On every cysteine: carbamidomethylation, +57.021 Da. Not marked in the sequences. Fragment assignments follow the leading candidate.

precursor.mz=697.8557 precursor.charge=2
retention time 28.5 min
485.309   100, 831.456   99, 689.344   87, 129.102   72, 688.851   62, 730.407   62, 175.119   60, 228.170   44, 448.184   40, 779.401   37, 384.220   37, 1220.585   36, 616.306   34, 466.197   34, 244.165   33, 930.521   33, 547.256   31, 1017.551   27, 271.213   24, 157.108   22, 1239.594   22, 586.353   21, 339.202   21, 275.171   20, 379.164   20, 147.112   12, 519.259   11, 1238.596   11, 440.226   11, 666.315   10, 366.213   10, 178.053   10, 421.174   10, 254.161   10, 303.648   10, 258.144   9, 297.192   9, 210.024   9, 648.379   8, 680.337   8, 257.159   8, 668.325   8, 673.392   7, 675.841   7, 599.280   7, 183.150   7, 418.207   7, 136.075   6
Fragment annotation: 175.119 y1; 418.207 y4; 519.259 y5; 616.306 y6; 1238.596 y12; 254.161 b2; 440.226 b4; 779.401 b7; 1220.585 b12; 157.108 y1-H2O; 599.280 y6-NH3; 688.851 prec-H2O 2+; 689.344 prec-NH3 2+
Potential peptides:
* RPGELPEPTGADR (99%)
Elemental formula: C58H95N19O21; Calculated monoisotopic mass: 1393.6950 Da; Error: +1.3 ppm; Explained intensity: 31%; Order not shown by the fragments: G3-E4, L5-E7, G10-D12

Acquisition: Organism(s): Amycolatopsis mediterranei S699. Cells lysed in SDS/DTT buffer with heat-freeze cycles and bead beating, acetone/TCA precipitation, trypsin digestion (in-solution or in-gel), nanoLC C18 reversed-phase with data-dependent MS/MS on an Orbitrap. The sample: material: cells. Peptides were produced with trypsin as the protease. What were the spectra measured on? Q Exactive.